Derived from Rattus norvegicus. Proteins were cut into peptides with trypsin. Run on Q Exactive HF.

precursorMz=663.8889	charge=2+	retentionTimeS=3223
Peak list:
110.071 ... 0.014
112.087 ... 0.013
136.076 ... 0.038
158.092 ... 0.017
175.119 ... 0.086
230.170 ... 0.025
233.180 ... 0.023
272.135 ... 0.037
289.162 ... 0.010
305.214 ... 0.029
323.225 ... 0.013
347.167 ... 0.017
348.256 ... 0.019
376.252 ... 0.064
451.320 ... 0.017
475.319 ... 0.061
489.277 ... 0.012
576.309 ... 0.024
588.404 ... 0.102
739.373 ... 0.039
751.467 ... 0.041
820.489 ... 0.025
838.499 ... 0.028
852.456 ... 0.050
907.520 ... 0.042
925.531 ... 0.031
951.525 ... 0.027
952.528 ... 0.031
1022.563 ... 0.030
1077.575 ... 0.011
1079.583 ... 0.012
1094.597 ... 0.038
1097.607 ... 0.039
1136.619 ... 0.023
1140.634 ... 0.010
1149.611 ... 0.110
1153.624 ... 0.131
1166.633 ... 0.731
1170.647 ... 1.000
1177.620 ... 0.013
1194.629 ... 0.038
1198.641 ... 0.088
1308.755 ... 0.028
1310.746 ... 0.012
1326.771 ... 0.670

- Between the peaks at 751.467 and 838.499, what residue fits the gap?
  The difference is 87.032, which corresponds to serine (S), residue mass 87.032.

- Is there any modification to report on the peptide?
  Yes, it has a TMTpro tag on the N-terminus.

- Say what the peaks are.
  - y1 +R, 175.119
- y2 +N, 289.162
- y4 +SL, 489.277
- y5 +S, 576.309
- y6 +Y, 739.373
- y7 +L, 852.456
- y8 +V, 951.525
- b1 +(+304.21)-A, 376.252
- b2 +V, 475.319
- b3 +L, 588.404
- b4 +Y, 751.467
- b5 +S, 838.499
- b6 +S, 925.531
- y1-NH3, 158.092
- y2-NH3, 272.135
- b5-H2O, 820.489
- b6-H2O, 907.520
- a1, 348.256
- precursor, 1326.771
- immonium R-NH3, 112.087
- immonium Y, 136.076
- cleaved tag, 305.214
- y8+i, 952.528

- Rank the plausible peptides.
  (+304.21)-AVLYSSLNR
Confidence: firm, 99%
Other possibilities: none found

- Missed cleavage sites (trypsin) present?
  None.

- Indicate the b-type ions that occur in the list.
  b1, b2, b3, b4, b5 and b6.

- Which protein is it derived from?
  RCG59981 (Elfn2, A6HSL8), residues 69 to 77.